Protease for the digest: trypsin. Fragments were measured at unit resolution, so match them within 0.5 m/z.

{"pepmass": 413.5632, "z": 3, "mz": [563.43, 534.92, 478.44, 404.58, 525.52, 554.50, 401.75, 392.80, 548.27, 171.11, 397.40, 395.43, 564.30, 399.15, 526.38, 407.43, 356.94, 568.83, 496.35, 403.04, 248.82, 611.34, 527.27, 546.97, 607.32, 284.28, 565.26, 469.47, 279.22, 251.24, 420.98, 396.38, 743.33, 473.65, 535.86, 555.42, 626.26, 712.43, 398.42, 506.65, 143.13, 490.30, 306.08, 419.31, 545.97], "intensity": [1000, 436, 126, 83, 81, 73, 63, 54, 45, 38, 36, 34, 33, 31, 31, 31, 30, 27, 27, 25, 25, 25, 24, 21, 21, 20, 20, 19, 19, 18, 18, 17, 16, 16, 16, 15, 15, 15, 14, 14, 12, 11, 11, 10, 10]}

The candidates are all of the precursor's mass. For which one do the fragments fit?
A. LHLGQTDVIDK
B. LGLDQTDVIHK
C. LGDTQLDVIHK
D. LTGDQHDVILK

LGLDQTDVIHK, labeled B.

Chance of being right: 0.99
Marked peaks:
m/z 171.11: b2
m/z 248.82: y4^2
m/z 397.40: y3
m/z 398.42: y3 13C
m/z 399.15: b4
m/z 478.44: y8^2 or b9^2
m/z 496.35: y4
m/z 534.92: y9^2
m/z 546.97: b10^2
m/z 563.43: y10^2
m/z 611.34: y5
m/z 712.43: y6
m/z 743.33: b7